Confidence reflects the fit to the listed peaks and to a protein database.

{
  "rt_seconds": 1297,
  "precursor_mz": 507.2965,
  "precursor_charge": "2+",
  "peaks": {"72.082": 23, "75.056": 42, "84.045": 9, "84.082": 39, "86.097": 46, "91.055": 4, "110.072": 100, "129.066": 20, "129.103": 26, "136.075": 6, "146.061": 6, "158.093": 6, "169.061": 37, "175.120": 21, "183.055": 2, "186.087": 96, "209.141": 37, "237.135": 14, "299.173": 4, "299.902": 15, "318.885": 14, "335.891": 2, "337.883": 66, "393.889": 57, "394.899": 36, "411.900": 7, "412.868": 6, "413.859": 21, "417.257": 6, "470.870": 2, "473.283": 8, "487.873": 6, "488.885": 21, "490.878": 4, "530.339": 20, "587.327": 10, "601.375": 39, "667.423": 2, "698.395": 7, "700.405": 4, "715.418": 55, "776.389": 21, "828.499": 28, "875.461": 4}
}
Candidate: GQLNAINRK
Match confidence: very strong, 99%
Also possible: none close
Modifications: none
Precursor mass error: +0.7 ppm
Backbone bonds with an ion: 5 of 8
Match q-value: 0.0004
Precursor neutral mass: 1012.578 Da
Annotation: 84.045 (imm(Q-NH3)), 84.082 (imm(K-NH3)), 86.097 (imm(L/I)), 129.103 (y1-H2O), 158.093 (a2), 169.061 (b2-NH3), 186.087 (b2), 299.173 (b3), 417.257 (y3), 530.339 (y4), 601.375 (y5), 698.395 (y6-NH3), 715.418 (y6), 828.499 (y7)

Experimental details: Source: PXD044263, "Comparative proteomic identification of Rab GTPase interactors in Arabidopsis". Sample origin: Arabidopsis thaliana. Recorded for this sample: strain: Col-0; material: roots; treatment: naphthyl acetic acid; dose: 5 µM; time: 3 days after treatment (17 days growth); medium: 0.3x Murashige and Skoog, 1% sucrose, liquid; extract: anti-GFP co-immunoprecipitation of crosslinked microsomes. Enzyme: trypsin. The mass spectrometer used for acquisition was Q Exactive.